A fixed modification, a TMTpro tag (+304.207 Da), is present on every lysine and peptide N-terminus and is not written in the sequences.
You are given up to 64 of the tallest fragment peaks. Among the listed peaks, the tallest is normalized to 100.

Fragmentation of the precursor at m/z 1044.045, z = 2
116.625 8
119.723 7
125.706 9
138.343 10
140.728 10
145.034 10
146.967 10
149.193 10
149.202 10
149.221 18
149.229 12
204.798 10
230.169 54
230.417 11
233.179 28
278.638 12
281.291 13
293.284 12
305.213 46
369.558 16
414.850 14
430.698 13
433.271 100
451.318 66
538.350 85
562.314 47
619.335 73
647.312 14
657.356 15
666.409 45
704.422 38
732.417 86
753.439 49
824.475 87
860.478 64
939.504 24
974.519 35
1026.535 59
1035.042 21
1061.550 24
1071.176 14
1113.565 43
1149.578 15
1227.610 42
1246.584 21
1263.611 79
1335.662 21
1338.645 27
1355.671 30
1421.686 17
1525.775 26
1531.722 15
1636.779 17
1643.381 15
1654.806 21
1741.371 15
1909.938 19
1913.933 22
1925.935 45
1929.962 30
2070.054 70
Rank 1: QEGIQNSSDASQSK
Probability: 99%
Elemental formula: C73[13C]14H145N21[15N]4O33
Monoisotopic mass: 2086.0788 Da
Explained intensity: 69%
Cleavages seen: 13 of 13
Taxon: Mus musculus
Measured neutral mass: 2086.075 Da
Order not fixed by the main ion series: none
Annotated peaks:
- 451.32: y1
- 538.35: y2
- 666.41: y3
- 753.44: y4
- 824.48: y5
- 939.50: y6
- 1026.54: y7
- 1113.57: y8
- 1227.61: y9
- 1355.67: y10
- 1525.78: y12
- 1654.81: y13
- 433.27: b1
- 562.31: b2
- 619.34: b3
- 732.42: b4
- 860.48: b5
- 974.52: b6
- 1061.55: b7
- 1263.61: b9
- 1421.69: b11
- 1636.78: b13
- 1338.65: y10-NH3
- 1246.58: b9-NH3
- 1531.72: b12-H2O
- 704.42: a4
- 1035.04: p-H2O²⁺
- 305.21: intact tag

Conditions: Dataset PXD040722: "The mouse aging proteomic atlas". The sample was taken from Mus musculus. Experimental condition: strain: C57BL/6J; genotype: wild type; mixed in run: ages 6, 15, 24 and 30 months. Proteolysis was carried out with trypsin. The measurements were made on Orbitrap Fusion Lumos.